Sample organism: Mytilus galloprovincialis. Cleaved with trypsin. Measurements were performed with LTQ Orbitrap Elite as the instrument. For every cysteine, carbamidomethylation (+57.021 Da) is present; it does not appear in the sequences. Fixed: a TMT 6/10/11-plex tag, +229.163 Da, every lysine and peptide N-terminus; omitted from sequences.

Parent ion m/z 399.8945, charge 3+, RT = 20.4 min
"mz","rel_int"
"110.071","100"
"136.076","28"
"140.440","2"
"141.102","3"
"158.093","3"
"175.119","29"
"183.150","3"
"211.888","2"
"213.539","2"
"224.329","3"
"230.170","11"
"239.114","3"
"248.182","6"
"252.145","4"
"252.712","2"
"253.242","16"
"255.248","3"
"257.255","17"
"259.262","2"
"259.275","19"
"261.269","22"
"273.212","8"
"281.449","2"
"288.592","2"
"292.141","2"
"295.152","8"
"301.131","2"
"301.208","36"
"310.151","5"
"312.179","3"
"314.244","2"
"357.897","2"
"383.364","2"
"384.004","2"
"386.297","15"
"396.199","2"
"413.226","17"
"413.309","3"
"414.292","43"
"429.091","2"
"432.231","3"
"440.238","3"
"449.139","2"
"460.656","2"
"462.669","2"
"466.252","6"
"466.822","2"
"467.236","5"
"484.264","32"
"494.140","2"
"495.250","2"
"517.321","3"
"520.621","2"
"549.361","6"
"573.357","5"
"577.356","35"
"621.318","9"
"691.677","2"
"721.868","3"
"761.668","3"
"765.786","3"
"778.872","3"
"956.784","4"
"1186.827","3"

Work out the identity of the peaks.
110.071 → imm H
414.292 → b2
301.208 → b1
577.356 → b3
484.264 → y4
175.119 → y1
136.076 → imm Y
413.226 → y3
386.297 → a2
230.170 → tag ion
621.318 → y5
273.212 → a1
295.152 → y2-NH3
466.252 → y4-H2O
549.361 → a3
310.151 → internal HAT
467.236 → y4-NH3
312.179 → y2
239.114 → internal TH
158.093 → y1-NH3
440.238 → y7-H2O(2+)
396.199 → y3-NH3
292.141 → internal HAT-H2O
301.131 → internal YH

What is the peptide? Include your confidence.
AIYHATHR 99%

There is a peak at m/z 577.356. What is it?
The ion b3 accounts for m/z 577.356: the first 3 residues (AIY), charge 1+.

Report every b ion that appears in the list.
b1, b2 and b3.

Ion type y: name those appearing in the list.
y1, y2, y3, y4 and y5.

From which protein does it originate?
Proteasome subunit beta (MGAL_10B088456, A0A8B6FB32), residues 227 to 234.